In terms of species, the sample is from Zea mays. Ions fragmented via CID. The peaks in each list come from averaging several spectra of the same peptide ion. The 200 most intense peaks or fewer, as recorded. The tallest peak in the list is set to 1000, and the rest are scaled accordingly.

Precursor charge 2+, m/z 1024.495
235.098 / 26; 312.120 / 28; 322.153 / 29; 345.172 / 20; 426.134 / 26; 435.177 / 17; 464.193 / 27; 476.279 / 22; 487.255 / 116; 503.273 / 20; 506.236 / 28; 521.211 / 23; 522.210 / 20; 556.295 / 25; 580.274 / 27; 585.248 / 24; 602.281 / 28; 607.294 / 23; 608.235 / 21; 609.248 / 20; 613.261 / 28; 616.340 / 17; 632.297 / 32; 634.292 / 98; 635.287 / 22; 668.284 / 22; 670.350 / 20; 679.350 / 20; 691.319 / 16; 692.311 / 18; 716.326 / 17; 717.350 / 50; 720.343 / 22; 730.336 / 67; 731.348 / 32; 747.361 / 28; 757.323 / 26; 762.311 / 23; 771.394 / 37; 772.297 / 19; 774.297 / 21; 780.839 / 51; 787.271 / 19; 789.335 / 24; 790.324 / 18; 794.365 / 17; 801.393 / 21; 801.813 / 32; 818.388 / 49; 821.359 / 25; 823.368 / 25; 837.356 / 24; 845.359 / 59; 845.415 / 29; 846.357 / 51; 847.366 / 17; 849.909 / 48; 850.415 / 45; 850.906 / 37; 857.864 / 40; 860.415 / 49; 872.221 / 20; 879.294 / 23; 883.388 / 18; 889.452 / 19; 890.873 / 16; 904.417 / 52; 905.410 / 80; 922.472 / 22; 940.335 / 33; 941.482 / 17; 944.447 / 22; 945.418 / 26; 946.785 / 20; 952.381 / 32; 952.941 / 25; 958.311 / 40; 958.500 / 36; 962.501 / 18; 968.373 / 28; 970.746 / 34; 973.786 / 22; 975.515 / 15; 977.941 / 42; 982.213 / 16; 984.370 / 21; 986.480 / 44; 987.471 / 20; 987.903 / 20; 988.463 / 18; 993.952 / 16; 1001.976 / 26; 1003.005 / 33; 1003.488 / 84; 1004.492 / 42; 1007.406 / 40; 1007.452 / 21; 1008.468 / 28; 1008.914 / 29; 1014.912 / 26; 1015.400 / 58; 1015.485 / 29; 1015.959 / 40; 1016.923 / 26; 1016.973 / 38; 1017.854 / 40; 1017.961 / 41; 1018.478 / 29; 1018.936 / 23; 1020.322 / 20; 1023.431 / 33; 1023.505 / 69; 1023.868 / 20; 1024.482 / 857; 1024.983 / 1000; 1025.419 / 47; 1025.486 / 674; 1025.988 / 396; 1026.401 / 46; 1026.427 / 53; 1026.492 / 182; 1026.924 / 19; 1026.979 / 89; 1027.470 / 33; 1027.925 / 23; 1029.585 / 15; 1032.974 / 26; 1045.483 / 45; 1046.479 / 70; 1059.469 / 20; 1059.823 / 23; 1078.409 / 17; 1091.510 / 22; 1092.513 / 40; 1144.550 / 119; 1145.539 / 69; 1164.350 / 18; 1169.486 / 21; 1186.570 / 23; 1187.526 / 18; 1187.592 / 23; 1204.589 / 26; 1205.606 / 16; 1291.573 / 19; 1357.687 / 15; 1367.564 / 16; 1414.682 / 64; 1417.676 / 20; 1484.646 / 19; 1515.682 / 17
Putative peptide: WYNGIGNVVTVDQDPNTR - 0.99
Modifications: none | Calculated mass: 2046.9759 Da | Cleavages seen: 12 of 17 | Order not shown by the fragments: W1-Y2, N7-V8, P15-R18
Assignments: 322.153 a2, 464.193 b3, 487.255 y4, 521.211 b4, 585.248 y5-NH3, 602.281 y5, 634.292 b5, 635.287 b5 13C, 679.350 y12²⁺, 691.319 b6, 730.336 y6, 731.348 y6 13C, 845.359 y7, 846.357 y7 13C, 847.366 y7 13C2, 849.909 y16²⁺, 850.415 y16²⁺ 13C, 850.906 y16²⁺ 13C2, 904.417 b8, 944.447 y8, 986.480 b9-NH3, 987.471 b9-NH3 13C, 988.463 b9-NH3 13C2, 1003.488 b9, 1004.492 b9 13C, 1015.485 precursor-H2O²⁺, 1015.959 precursor-NH3²⁺, 1024.482 precursor²⁺, 1024.983 precursor²⁺ 13C, 1025.486 precursor²⁺ 13C2, 1025.988 precursor²⁺ 13C3, 1045.483 y9, 1144.550 y10, 1145.539 y10 13C, 1186.570 b11-NH3, 1187.592 b11-NH3 13C, 1357.687 y12, 1414.682 y13